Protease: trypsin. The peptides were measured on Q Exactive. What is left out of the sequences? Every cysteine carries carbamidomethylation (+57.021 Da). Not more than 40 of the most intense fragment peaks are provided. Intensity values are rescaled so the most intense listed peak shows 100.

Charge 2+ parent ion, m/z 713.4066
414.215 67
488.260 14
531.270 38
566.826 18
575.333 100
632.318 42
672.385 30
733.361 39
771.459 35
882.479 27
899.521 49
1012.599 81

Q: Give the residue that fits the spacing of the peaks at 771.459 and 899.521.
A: A residue mass of 128.059, that of glutamine (Q), matches the observed gap of 128.062.

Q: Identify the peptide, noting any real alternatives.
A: LYHLQVALGHFK [99%]

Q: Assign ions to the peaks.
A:
- 575.333: y10(2+)
- 1012.599: y9
- 414.215: b3
- 899.521: y8
- 771.459: y7
- 672.385: y6
- 882.479: y8-17
- 566.826: b10(2+)
- 488.260: y4

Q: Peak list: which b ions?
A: b3 and b10.

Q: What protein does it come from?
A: Glutathione S-transferase DHAR1, mitochondrial (DHAR1, Q9FWR4), residues 158 to 169 (shared; other genes: 3).

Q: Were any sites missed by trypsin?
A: Missed cleavages: none.

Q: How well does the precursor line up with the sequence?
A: Theoretical m/z = 713.4037, thus error = +4.1 ppm.